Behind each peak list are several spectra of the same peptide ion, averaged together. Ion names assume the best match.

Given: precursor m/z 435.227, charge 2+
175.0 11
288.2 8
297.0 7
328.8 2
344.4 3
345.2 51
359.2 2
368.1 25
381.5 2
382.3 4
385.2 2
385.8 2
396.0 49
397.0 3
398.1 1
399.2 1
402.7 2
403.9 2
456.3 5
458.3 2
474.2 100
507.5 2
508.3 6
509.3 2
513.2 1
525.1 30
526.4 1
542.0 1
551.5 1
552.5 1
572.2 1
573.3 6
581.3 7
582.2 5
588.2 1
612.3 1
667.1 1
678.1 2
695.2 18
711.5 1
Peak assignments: 175.0: y(1) +R | 288.2: y(2) +L | 345.2: y(3) +G | 474.2: y(4) +E | 573.3: y(5) +V | 344.4: y(6)^2+ +N | 297.0: b(3) +E[-18.0106]AN | 396.0: b(4) +V | 525.1: b(5) +E | 582.2: b(6) +G | 695.2: b(7) +L | 456.3: y(4)-H2O | 368.1: a(4) | 397.0: b(4) isotope
Assignment: E[-18.0106]ANVEGLR [confident]
Chemical formula: C36H60N12O13 | Monoisotopic mass: 868.4403 Da | Intensity explained: 86% | Bond coverage: 6 of 7 | Protein's organism: Schizosaccharomyces pombe | Residues whose order the peaks leave open: E1-A2

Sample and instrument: Origin (species): Schizosaccharomyces pombe. Fragmented by CID. Fragments were measured at unit resolution, so match them within 0.5 m/z.